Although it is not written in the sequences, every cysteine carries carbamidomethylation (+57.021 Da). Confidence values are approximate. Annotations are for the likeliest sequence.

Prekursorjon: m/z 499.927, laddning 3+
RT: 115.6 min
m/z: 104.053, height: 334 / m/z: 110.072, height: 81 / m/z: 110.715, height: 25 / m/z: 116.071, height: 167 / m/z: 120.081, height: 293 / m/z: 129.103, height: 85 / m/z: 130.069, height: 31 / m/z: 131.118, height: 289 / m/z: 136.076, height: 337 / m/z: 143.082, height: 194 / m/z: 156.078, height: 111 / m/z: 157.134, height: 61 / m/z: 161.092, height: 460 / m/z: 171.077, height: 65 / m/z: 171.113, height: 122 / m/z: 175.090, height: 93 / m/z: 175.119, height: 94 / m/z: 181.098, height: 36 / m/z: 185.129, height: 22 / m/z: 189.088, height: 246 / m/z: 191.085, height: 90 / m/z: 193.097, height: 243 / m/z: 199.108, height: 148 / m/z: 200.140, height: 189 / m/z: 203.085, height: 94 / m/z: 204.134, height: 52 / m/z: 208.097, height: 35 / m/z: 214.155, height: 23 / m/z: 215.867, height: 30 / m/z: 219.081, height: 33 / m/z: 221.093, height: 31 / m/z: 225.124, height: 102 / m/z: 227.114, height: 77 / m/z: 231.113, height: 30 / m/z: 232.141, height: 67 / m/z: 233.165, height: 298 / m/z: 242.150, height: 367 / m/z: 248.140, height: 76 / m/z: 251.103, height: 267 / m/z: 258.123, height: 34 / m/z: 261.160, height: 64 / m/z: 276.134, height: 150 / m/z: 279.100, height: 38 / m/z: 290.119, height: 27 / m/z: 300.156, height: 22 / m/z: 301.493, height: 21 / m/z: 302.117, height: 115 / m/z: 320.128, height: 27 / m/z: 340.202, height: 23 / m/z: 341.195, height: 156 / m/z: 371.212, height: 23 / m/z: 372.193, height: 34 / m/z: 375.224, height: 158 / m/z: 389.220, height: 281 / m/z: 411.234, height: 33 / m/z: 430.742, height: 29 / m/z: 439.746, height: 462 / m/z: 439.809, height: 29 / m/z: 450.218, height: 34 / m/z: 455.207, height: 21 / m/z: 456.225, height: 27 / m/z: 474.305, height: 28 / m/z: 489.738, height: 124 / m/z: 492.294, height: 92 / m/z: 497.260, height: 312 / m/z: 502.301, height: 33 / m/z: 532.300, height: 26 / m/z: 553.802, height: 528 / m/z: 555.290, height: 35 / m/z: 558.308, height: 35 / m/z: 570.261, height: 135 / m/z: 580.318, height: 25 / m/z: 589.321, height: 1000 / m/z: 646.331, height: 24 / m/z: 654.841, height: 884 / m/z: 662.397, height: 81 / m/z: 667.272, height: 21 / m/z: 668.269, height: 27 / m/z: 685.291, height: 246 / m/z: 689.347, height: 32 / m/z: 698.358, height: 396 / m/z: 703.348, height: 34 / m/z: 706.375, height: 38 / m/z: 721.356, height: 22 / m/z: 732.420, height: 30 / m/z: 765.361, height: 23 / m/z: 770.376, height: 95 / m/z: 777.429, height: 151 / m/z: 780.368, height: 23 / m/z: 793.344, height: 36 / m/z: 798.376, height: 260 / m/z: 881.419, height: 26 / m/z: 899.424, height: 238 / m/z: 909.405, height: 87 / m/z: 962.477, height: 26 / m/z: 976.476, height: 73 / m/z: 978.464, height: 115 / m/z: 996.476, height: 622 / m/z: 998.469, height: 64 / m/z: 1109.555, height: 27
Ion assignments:
mz,ion
204.134,y2
341.195,y3
456.225,y4
570.261,y5
685.291,y6
798.376,y7
899.424,y8
450.218,y8 2+
996.476,y9
1109.555,y10
555.290,y10 2+
242.150,b2
389.220,b3
502.301,b4
129.103,y1-H2O
667.272,y6-H2O
668.269,y6-NH3
780.368,y7-H2O
881.419,y8-H2O
978.464,y9-H2O
489.738,y9-H2O 2+
225.124,b2-NH3
371.212,b3-H2O
372.193,b3-NH3
214.155,a2
474.305,a4
110.072,imm(H)
120.081,imm(F)
Shortlist:
* IQFIPTLDNDHGK	99%
Elemental formula: C67H104N18O21
Share of listed intensity explained: 26%
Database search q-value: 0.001
Protein: Ubiquitin carboxyl-terminal hydrolase CYLD (LOC420294, A0A8V0Y2H4)
Protein positions: 186-198
Residues the ladder does not order: I1-Q2, G12-K13

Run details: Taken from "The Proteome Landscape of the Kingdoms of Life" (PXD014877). Sample details: organism: Gallus gallus; fraction: high-pH fraction 7. Digestion enzyme: trypsin. Setup: Q Exactive, HCD.